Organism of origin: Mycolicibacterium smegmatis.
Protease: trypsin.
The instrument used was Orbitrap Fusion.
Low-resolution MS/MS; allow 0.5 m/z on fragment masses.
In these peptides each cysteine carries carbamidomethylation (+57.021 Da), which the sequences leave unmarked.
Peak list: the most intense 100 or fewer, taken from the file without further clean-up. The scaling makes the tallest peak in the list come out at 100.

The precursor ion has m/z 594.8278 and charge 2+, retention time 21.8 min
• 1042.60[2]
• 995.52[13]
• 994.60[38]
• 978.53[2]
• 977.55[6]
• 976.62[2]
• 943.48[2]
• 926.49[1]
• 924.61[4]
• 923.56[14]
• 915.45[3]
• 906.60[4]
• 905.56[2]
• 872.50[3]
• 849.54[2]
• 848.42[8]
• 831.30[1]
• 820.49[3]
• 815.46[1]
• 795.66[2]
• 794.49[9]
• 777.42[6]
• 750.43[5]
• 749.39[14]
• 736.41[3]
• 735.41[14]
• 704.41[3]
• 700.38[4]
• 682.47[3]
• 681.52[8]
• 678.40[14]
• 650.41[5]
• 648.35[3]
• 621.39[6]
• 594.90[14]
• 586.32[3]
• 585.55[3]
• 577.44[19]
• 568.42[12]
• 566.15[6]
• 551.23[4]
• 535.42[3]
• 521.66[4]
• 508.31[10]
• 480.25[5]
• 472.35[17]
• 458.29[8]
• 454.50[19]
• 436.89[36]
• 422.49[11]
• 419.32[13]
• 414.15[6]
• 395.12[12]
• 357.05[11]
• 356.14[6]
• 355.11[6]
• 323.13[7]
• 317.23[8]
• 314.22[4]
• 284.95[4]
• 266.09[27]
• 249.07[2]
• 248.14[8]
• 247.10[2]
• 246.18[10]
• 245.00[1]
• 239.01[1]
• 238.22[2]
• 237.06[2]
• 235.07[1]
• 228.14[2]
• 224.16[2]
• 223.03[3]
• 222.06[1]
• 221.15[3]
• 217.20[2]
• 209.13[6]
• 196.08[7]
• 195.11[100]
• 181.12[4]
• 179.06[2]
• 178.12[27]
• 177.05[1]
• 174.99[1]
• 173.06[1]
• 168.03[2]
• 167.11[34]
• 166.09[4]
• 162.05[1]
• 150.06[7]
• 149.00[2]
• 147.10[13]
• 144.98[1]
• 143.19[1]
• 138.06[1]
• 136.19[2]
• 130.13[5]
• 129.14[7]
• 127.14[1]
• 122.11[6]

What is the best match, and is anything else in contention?
GHAELINHAVK
Probability correct: 0.99
Not ruled out: none found

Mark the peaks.
y1-18 129.14
y1 147.10
a2 167.11
b2-17 178.12
b2 195.11
y2 246.18
b3-18 248.14
b3 266.09
y3 317.23
b4 395.12
b8^2 436.89
b9^2 472.35
a5 480.25
b5 508.31
y5-17 551.23
y5 568.42
b6 621.39
y6 681.52
y6 13C 682.47
b7 735.41
b7 13C 736.41
y7-17 777.42
y7 794.49
y7 13C 795.66
b8 872.50
y8-18 905.56
y8-17 906.60
y8 923.56
y8 13C 924.61
b9 943.48
y9-18 976.62
y9-17 977.55
y9-17 13C 978.53
y9 994.60
y9 13C 995.52
b10 1042.60

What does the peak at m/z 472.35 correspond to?
The peak at m/z 472.35 comes from b9^2, that is, the first 9 residues (GHAELINHA), charge 2+.

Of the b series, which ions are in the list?
b2, b3, b4, b5, b6, b7, b8, b9 and b10.

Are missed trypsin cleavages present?
Zero.